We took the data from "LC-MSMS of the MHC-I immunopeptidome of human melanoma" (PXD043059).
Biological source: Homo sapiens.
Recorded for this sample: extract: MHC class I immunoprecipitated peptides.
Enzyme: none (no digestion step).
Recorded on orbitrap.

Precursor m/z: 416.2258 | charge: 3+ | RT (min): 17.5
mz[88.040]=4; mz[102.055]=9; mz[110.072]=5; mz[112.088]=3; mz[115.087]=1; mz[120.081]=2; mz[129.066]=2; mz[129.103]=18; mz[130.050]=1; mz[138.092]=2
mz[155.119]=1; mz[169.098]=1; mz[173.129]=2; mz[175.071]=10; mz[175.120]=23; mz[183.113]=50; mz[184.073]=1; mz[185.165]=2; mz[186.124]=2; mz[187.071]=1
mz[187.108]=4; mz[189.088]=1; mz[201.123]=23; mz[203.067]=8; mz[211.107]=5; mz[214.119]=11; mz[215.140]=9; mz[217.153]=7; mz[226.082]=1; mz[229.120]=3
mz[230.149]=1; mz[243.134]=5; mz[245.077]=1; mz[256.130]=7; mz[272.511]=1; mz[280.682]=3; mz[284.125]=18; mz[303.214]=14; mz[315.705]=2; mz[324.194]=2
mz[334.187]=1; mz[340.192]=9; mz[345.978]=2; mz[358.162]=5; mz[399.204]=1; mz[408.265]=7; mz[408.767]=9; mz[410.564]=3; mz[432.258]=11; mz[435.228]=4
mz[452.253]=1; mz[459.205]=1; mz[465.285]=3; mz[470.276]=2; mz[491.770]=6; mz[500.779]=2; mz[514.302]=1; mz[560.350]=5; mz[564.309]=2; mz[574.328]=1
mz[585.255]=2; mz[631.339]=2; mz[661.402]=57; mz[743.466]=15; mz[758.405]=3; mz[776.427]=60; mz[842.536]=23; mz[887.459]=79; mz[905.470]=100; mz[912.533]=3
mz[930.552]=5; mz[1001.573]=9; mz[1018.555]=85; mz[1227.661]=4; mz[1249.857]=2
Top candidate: EVIEDTKEKR (99%)
Precursor mass error: -0.7 ppm
Intensity explained: 66%
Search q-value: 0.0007
Organism: Homo sapiens
Observed mass: 1245.656 Da
Labelled peaks:
y1	175.12
y2	303.21
y3	432.26
y4	560.35
y4^2	280.68
y5	661.40
y6	776.43
y7	905.47
y8	1018.56
y8^3	340.19
b2	229.12
y7-H2O	887.46
y8-H2O^2	500.78
b2-H2O	211.11
b3-H2O	324.19
b7-H2O^2	399.20
a1	102.06
a2	201.12
int IE-CO	215.14
int TK	230.15
int IE	243.13
int ED	245.08
int IED	358.16
D immonium	88.04
R-NH3 immonium	112.09